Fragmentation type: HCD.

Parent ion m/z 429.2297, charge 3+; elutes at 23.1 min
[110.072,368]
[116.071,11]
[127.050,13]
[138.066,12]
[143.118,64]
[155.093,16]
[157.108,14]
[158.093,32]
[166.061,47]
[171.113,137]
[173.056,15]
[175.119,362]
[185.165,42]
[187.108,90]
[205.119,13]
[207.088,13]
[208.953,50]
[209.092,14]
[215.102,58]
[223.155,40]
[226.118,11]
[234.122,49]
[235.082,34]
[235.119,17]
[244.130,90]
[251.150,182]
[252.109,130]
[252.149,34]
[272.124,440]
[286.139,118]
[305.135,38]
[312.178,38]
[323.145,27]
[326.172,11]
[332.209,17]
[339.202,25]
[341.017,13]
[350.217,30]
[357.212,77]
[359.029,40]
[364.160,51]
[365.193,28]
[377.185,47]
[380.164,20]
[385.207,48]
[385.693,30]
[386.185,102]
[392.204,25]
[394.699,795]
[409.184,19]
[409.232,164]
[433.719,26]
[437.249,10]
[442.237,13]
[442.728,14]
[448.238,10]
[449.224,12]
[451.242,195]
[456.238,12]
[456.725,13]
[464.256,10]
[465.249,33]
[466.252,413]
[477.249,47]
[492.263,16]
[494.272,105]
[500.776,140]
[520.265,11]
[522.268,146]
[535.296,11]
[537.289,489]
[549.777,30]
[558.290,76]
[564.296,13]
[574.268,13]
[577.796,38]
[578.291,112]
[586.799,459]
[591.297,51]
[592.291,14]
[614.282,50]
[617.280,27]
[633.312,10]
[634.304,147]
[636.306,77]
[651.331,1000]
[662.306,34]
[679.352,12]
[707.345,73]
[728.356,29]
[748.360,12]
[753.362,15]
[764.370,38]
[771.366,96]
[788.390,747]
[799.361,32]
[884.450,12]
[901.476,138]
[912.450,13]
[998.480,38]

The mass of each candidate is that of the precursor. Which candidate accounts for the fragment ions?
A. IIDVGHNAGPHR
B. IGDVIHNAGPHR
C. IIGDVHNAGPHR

Candidate B. Per candidate, the matched b and y ions number 11 for A, 18 for B and 11 for C.

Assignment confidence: almost certain
Fragment ions: 651.331 y6 | 394.699 y7++ | 788.390 y7 | 537.289 y5 | 586.799 y11++ | 272.124 int. GDV | 466.252 y4 | 110.072 immonium H | 175.119 y1 | 451.242 y8++ | 251.150 int. IH | 409.232 y3 | 634.304 y6-NH3 | 500.776 y9++ | 901.476 y8 | 171.113 b2 | 252.109 int. HN | 286.139 b3 | 578.291 y11-NH3++ | 386.185 y7-NH3++ | 771.366 y7-NH3 | 187.108 int. DV-CO | 357.212 a4 | 558.290 y10++ | 143.118 a2 | 215.102 int. DV | 385.207 b4 | 223.155 int. IH-CO | 312.178 y2 | 577.796 y11-H2O++ | 465.249 int. DVIH | 158.093 y1-NH3 | 350.217 int. VIH | 549.777 y10-NH3++ | 365.193 int. IHN | 323.145 int. HNA | 392.204 y3-NH3 | 235.119 int. PH | 492.263 y9-NH3++ | 173.056 int. GD | 157.108 y1-H2O | 442.728 y8-NH3++ | 205.119 y3++ | 884.450 y8-NH3 | 449.224 y4-NH3 | 326.172 y6++ | 520.265 y5-NH3 | 226.118 int. AGP | 448.238 y4-H2O